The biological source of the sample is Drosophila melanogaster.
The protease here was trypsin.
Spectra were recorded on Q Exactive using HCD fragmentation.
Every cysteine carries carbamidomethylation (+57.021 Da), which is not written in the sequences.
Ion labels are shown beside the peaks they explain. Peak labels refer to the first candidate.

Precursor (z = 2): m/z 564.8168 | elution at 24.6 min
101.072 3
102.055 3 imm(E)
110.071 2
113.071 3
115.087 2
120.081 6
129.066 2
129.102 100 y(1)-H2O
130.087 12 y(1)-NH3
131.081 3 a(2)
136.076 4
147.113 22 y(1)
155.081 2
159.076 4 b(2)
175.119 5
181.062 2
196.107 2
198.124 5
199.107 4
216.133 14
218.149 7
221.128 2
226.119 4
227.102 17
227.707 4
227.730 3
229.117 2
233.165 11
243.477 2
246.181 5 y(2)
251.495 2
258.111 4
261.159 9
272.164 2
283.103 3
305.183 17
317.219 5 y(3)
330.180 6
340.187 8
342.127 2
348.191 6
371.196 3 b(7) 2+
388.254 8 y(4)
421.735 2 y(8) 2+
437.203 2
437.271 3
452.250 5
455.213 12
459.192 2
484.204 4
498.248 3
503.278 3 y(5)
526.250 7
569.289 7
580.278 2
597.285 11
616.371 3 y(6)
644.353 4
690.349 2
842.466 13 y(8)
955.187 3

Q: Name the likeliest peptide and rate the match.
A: ASKPEIDAAVK (firm)

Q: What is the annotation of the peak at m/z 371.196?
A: The ion b(7) 2+ accounts for m/z 371.196: the first 7 residues (ASKPEID), charge 2+.

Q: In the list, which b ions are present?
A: b2 and b7.